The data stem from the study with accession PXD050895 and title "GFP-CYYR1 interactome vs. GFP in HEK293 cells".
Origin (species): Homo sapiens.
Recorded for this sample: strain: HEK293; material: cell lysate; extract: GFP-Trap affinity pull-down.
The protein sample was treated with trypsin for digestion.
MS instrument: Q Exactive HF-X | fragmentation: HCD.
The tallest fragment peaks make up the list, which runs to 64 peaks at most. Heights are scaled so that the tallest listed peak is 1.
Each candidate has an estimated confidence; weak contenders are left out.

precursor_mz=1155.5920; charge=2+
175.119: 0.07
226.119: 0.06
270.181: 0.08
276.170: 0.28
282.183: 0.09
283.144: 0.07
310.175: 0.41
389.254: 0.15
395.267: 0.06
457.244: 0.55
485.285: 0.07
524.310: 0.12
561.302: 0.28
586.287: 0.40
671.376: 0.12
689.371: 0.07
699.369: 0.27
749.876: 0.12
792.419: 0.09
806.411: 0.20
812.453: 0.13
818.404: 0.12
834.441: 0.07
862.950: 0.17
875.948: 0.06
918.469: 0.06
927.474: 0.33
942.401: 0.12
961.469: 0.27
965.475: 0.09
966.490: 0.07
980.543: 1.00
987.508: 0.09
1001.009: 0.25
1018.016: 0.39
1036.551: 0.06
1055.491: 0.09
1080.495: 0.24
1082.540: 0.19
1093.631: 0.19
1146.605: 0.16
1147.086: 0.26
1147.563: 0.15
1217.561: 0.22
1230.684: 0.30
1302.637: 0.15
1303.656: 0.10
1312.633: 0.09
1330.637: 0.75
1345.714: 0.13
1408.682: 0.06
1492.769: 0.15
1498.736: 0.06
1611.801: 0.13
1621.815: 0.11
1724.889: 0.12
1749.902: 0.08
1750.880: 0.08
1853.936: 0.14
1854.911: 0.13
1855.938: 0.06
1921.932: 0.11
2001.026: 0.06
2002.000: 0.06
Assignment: FKIGDQEFDHLPALLEFYK
Match probability: 99%
Molecular formula: C111H160N24O30
Calculated monoisotopic mass: 2309.1732 Da
Precursor mass error: -1.6 ppm
Explained intensity: 83%
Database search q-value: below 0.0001
Measured neutral mass: 2309.169 Da
Order not shown by the fragments: F1-K2, G4-D5, P12-A13
Fragment annotation:
175.119: 0.07 = unassigned
226.119: 0.06 = unassigned
270.181: 0.08 = unassigned
276.170: 0.28 = b2
282.183: 0.09 = LPA internal
283.144: 0.07 = unassigned
310.175: 0.41 = y2
389.254: 0.15 = b3
395.267: 0.06 = LPAL internal
457.244: 0.55 = y3
485.285: 0.07 = unassigned
524.310: 0.12 = PALLE internal
561.302: 0.28 = b5
586.287: 0.40 = y4
671.376: 0.12 = PALLEF internal
689.371: 0.07 = b6
699.369: 0.27 = y5
749.876: 0.12 = b13²⁺
792.419: 0.09 = unassigned
806.411: 0.20 = b14²⁺
812.453: 0.13 = y6
818.404: 0.12 = b7
834.441: 0.07 = unassigned
862.950: 0.17 = b15²⁺
875.948: 0.06 = unassigned
918.469: 0.06 = b16-H2O²⁺
927.474: 0.33 = b16²⁺
942.401: 0.12 = unassigned
961.469: 0.27 = y16²⁺
965.475: 0.09 = b8
966.490: 0.07 = unassigned
980.543: 1.00 = y8
987.508: 0.09 = unassigned
1001.009: 0.25 = b17²⁺
1018.016: 0.39 = y17²⁺
1036.551: 0.06 = unassigned
1055.491: 0.09 = unassigned
1080.495: 0.24 = b9
1082.540: 0.19 = b18²⁺
1093.631: 0.19 = y9
1146.605: 0.16 = unassigned
1147.086: 0.26 = parent-NH3²⁺
1147.563: 0.15 = unassigned
1217.561: 0.22 = b10
1230.684: 0.30 = y10
1302.637: 0.15 = unassigned
1303.656: 0.10 = unassigned
1312.633: 0.09 = b11-H2O
1330.637: 0.75 = b11
1345.714: 0.13 = y11
1408.682: 0.06 = unassigned
1492.769: 0.15 = y12
1498.736: 0.06 = b13
1611.801: 0.13 = b14
1621.815: 0.11 = y13
1724.889: 0.12 = b15
1749.902: 0.08 = y14
1750.880: 0.08 = unassigned
1853.936: 0.14 = b16
1854.911: 0.13 = unassigned
1855.938: 0.06 = unassigned
1921.932: 0.11 = y16
2001.026: 0.06 = b17
2002.000: 0.06 = unassigned